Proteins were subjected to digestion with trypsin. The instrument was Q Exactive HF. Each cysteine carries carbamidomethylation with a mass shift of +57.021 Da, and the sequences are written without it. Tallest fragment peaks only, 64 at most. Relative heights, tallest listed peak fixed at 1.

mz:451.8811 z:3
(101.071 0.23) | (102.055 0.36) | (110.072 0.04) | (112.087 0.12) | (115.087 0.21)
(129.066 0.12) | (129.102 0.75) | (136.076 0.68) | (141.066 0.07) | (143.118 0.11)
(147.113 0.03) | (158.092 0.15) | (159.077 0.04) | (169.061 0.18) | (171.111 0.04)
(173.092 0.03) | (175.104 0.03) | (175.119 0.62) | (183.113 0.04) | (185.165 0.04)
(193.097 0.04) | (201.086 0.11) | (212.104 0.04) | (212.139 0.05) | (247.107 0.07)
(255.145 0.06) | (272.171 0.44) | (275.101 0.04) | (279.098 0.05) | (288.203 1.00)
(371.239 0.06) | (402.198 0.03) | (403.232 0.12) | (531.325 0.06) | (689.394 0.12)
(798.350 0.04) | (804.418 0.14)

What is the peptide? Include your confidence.
EGAEYDSAKDIR
Reliability: 0.99
Other possibilities: -

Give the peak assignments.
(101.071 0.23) int(GA-CO) | (102.055 0.36) a1+ | (110.072 0.04) none | (112.087 0.12) Imm-R-NH3 | (115.087 0.21) none
(129.066 0.12) int(GA) | (129.102 0.75) none | (136.076 0.68) Imm-Y | (141.066 0.07) none | (143.118 0.11) none
(147.113 0.03) none | (158.092 0.15) y1-NH3+ | (159.077 0.04) a2+ | (169.061 0.18) b2-H2O+ | (171.111 0.04) none
(173.092 0.03) int(AE-CO) | (175.104 0.03) none | (175.119 0.62) y1+ | (183.113 0.04) none | (185.165 0.04) none
(193.097 0.04) none | (201.086 0.11) int(AE) | (212.104 0.04) none | (212.139 0.05) none | (247.107 0.07) none
(255.145 0.06) none | (272.171 0.44) none | (275.101 0.04) none | (279.098 0.05) int(YD) | (288.203 1.00) y2+
(371.239 0.06) none | (402.198 0.03) int(DSAK) | (403.232 0.12) y3+ | (531.325 0.06) y4+ | (689.394 0.12) y6+
(798.350 0.04) none | (804.418 0.14) y7+

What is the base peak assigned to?
For m/z 288.203, the assignment is y2+: the last 2 residues (IR), charge 1+.

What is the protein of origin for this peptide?
Xylose isomerase (xylA, A0A147F4J9, Microbacterium testaceum), residues 140 to 151.

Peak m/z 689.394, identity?
That peak, m/z 689.394, is y6+: the last 6 residues (SAKDIR), charge 1+.

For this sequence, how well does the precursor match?
m/z calculated: 451.8809. Resulting error: +0.5 ppm.